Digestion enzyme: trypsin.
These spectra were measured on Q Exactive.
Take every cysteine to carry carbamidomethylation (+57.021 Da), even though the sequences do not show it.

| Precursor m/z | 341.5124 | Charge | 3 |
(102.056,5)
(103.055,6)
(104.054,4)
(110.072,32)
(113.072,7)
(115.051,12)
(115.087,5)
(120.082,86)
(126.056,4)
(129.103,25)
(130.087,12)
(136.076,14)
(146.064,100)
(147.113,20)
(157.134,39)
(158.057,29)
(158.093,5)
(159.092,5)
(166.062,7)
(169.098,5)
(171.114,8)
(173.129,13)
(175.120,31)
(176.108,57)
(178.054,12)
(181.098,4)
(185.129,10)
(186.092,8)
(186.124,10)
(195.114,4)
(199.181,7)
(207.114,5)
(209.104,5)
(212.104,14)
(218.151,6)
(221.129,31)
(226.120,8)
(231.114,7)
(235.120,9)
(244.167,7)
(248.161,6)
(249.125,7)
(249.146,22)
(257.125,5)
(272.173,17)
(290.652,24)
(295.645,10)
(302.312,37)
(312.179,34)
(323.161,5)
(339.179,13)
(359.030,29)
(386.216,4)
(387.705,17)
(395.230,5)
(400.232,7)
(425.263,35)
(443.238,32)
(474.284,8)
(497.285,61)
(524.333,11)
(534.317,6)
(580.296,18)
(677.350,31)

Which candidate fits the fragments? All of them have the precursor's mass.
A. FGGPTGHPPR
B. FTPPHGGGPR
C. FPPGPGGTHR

The answer is B, FTPPHGGGPR. The b and y ion matches total 2 for A, 10 for B and 3 for C.

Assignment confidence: firm
Peak identities: immonium F at 120.082, y5 at 443.238, immonium H at 110.072, y7 at 677.350, y1 at 175.120, a2 at 221.129, b5(2+) at 290.652, b5 at 580.296, y2 at 272.173, y8(2+) at 387.705, internal GGP at 212.104, y7(2+) at 339.179, b2-H2O at 231.114, b2 at 249.125, y1-NH3 at 158.093, y4 at 386.216